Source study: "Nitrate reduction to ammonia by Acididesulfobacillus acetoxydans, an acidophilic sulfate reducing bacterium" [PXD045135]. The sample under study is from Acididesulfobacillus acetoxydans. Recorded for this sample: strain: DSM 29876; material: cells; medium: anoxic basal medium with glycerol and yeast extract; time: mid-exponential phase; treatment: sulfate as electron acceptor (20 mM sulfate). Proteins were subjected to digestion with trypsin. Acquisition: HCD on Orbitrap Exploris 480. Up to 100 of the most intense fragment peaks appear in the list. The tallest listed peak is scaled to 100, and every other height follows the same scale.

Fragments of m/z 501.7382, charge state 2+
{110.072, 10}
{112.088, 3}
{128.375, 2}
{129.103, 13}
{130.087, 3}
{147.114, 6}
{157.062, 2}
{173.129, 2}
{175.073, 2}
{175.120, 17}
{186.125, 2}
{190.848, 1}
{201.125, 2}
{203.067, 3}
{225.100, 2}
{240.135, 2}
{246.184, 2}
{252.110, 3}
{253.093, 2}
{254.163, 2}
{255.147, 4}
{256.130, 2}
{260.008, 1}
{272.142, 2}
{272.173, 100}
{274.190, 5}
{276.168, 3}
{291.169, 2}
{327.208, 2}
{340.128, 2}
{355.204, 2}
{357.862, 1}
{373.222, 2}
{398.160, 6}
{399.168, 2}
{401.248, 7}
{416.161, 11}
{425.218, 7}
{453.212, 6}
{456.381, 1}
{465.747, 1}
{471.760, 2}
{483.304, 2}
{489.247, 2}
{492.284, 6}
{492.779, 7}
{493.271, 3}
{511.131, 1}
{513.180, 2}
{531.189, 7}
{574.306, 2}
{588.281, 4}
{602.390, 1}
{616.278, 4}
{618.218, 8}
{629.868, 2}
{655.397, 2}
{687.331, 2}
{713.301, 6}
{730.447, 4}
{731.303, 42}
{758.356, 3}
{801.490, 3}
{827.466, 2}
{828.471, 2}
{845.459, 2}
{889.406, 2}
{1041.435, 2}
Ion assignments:
- 175.120: y1 +R
- 272.173: y2 +P
- 687.331: y5 +HYD
- 201.125: b2 +LS
- 453.212: b4 +DH
- 616.278: b5 +Y
- 731.303: b6 +D
- 254.163: y2-H2O
- 255.147: y2-NH3
- 713.301: b6-H2O
- 173.129: a2
- 425.218: a4
- 588.281: a5
- 175.073: internal SD-CO
- 203.067: internal SD
- 225.100: internal DH-CO
- 253.093: internal DH
- 340.128: internal SDH
- 416.161: internal DHY
- 531.189: internal DHYD
- 110.072: H immonium
- 112.088: R-NH3 immonium
Rank 1: LSDHYDPR
Assignment confidence: 0.98
Lower-ranked matches: -
Mods: none
Molecular formula: C43H63N13O15
Theoretical neutral mass: 1001.4567 Da
Backbone bonds with an ion: 6 of 7
Protein: Neutral zinc metallopeptidase (DEACI_0831, A0A8S0X6R1)
Position in protein: 68-75
Observed mass: 1001.462 Da